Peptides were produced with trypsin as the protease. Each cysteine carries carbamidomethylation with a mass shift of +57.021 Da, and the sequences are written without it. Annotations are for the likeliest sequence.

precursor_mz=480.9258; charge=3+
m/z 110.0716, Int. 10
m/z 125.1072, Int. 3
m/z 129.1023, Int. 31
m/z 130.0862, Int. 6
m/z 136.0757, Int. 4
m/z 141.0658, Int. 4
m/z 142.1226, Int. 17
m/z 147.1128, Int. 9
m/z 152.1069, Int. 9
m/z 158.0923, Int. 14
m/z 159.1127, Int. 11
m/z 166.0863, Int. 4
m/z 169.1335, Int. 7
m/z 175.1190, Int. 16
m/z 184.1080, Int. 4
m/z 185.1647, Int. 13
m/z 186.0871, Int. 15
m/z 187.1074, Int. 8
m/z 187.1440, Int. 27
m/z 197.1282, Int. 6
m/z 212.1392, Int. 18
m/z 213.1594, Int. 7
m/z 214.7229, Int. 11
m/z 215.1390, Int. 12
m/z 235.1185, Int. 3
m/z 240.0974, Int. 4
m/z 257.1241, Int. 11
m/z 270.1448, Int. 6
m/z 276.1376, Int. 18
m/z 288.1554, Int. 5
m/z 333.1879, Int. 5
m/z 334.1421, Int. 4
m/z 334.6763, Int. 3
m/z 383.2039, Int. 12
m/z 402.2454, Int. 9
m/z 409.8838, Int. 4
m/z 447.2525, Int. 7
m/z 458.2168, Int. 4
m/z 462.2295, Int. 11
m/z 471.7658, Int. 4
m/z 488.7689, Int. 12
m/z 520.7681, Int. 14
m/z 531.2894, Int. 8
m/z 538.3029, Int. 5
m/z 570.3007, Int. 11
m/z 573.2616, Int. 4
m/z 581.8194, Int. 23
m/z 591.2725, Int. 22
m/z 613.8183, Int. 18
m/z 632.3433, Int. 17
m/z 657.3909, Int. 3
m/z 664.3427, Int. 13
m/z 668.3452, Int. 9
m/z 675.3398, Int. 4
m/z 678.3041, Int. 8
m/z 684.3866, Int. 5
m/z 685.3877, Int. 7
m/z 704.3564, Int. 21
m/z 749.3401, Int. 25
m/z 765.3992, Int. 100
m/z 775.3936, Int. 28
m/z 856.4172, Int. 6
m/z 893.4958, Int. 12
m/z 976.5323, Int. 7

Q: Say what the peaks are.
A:
  110.0716 immonium H
  158.0923 y1-NH3
  175.1190 y1
  187.1440 a2
  197.1282 b2-H2O
  215.1390 b2
  270.1448 int(TSV-H2O)
  288.1554 int(TSV)
  334.1421 int(SVM(+15.99))
  334.6763 y5++
  383.2039 y6++
  402.2454 y3
  447.2525 y7++
  488.7689 y8-CH4SO++
  520.7681 y8++
  531.2894 y4
  538.3029 y9-CH4SO++
  570.3007 y9++
  581.8194 y10-CH4SO++
  613.8183 y10++
  632.3433 y11-CH4SO++
  664.3427 y11++
  668.3452 y5
  765.3992 y6
  893.4958 y7
  976.5323 y8-CH4SO

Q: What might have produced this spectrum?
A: LTSVM(+15.99)KPHEVQR (firm)
Probable co-eluting peptide: VLASEASER/2 at m/z 481.25, with b2 213.1594, y4 462.2295, y5 591.2725, y6 678.3041, y7 749.3401